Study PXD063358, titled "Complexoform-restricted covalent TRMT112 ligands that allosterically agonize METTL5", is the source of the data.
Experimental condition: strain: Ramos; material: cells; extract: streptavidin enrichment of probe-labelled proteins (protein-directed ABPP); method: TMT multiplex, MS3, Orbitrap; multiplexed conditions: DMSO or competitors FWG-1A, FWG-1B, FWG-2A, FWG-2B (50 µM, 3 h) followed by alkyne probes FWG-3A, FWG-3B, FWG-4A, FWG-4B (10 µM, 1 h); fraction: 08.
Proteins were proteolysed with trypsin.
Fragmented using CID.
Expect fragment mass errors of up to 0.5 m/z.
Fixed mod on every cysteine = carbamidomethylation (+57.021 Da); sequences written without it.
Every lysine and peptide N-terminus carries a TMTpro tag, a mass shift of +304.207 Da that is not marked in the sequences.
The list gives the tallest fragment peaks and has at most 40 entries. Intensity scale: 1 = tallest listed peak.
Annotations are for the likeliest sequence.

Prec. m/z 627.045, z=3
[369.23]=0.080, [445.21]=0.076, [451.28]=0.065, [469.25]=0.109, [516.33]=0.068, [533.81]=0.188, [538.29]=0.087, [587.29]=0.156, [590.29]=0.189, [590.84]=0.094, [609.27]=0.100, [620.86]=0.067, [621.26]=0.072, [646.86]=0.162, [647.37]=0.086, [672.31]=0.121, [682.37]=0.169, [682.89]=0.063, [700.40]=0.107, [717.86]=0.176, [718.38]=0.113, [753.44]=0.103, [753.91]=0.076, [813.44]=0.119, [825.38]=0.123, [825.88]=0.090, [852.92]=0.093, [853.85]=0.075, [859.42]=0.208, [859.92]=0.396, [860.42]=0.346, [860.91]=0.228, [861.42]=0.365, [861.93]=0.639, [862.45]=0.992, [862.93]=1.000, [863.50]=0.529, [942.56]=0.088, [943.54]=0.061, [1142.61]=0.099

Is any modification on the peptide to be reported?
Nope.

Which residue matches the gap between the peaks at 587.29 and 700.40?
The spacing comes out at 113.11. That corresponds to leucine or isoleucine (L/I), residue mass 113.08.

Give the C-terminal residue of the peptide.
Arginine, i.e. R.

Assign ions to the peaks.
445.21 → y4
516.33 → y5 +A
587.29 → y6 +A
700.40 → y7 +L
813.44 → y8 +L
942.56 → y9 +E
1142.61 → y11 +AE
369.23 → b1++ +K
469.25 → b3++ +AE
533.81 → b4++ +E
590.29 → b5++ +L
646.86 → b6++ +L
682.37 → b7++ +A
717.86 → b8++ +A
753.44 → b9++ +A
852.92 → b11++ +AQ
621.26 → p-H2O+++
943.54 → y9 13C

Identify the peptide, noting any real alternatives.
1) KAEELLAAAAQR - confident

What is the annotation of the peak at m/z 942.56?
m/z 942.56 is labelled y9, which refers to the last 9 residues (ELLAAAAQR), charge 1+.